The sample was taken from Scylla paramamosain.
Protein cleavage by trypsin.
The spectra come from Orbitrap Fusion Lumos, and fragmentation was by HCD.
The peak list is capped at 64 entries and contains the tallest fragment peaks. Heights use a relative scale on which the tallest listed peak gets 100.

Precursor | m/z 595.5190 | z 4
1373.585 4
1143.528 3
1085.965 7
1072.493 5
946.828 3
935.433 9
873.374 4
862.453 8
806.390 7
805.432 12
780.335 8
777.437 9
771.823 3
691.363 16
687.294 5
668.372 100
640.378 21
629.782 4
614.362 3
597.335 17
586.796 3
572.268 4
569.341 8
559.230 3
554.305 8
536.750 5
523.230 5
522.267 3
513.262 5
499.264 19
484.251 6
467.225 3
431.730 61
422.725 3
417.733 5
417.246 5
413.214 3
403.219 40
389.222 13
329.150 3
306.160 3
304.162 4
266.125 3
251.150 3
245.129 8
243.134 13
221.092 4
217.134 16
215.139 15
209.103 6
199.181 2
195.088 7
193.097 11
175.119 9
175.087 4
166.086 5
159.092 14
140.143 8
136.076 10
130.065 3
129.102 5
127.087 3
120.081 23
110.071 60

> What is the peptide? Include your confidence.
LEFPFWWDDAHEDHHIER, 99%

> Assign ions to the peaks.
175.119: y1, 304.162: y2, 417.246: y3, 554.305: y4, 691.363: y5, 806.390: y6, 935.433: y7, 1072.493: y8, 536.750: y8^2, 1143.528: y9, 572.268: y9^2, 629.782: y10^2, 1373.585: y11, 687.294: y11^2, 780.335: y12^2, 873.374: y13^2, 243.134: b2, 771.823: y12-17^2, 215.139: a2, 110.071: imm(H), 120.081: imm(F), 159.092: imm(W)